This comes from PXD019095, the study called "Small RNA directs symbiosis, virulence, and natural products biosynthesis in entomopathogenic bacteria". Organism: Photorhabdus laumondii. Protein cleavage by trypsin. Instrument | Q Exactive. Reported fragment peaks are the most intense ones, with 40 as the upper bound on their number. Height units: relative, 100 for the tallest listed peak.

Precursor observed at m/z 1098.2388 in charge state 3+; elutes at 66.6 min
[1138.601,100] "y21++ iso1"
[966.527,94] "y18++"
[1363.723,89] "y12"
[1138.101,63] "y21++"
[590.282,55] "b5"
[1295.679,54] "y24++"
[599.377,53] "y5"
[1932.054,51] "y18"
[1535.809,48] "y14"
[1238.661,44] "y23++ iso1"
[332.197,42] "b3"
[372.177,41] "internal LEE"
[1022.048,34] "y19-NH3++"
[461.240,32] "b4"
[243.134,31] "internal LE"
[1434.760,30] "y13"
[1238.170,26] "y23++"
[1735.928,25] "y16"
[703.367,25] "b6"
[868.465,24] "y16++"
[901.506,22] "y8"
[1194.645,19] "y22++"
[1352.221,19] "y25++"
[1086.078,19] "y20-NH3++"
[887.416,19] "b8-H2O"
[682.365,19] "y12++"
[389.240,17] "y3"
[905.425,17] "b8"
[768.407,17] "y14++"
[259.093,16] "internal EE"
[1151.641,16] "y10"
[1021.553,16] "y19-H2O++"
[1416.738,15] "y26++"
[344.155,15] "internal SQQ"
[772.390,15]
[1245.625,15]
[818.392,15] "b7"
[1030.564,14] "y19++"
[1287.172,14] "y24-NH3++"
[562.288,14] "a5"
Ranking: {"AFLEEIDSLSQQPVSITAPDHLSSQPLLEK": "almost certain"}
Mods: none | Chemical formula: C146H234N36O50 | Calculated monoisotopic mass: 3291.6875 Da | Precursor error: +2.2 ppm | Matched intensity: 98% | Bond coverage: 17 of 29 | Organism: Photorhabdus laumondii | Order taken from the database: A1-L3, S10-Q11, P13-V14, S15-I16, P19-D20, H21-L22, S23-Q25, P26-L27, L28-K30